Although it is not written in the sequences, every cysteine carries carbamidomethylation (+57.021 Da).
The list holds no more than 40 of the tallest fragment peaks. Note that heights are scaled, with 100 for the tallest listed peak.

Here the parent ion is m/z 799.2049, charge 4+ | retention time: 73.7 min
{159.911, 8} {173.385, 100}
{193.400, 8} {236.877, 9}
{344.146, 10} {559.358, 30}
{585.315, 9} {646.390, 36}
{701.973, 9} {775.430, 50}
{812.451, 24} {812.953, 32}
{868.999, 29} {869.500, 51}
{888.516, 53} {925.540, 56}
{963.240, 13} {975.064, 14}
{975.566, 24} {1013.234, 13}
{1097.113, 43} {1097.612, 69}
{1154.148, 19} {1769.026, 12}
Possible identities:
  IIKDLDIDLVDRDVILVEDIIESGLTLR (confidence 90%)
PTMs: none | Share of listed intensity explained: 72% | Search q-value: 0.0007 | Protein match: Hypoxanthine phosphoribosyltransferase (hpt, A0A0D8FUN1) | Location: 86-113 | Taxon: Ferrimicrobium acidiphilum
Fragment matches: internal DLD at 344.146, y5+ at 559.358, y6+ at 646.390, y7+ at 775.430, b14++ at 812.451, b14++ iso1 at 812.953, b15++ at 868.999, b15++ iso1 at 869.500, y8+ at 888.516, b16++ at 925.540, b17++ at 975.064, b17++ iso1 at 975.566, b19++ at 1097.113, b19++ iso1 at 1097.612

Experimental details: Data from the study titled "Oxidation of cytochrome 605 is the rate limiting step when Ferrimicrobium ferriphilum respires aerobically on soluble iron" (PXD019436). Sample origin: Ferrimicrobium acidiphilum DSM 19497. The proteins underwent trypsin digestion. These are HCD spectra acquired on Orbitrap Fusion.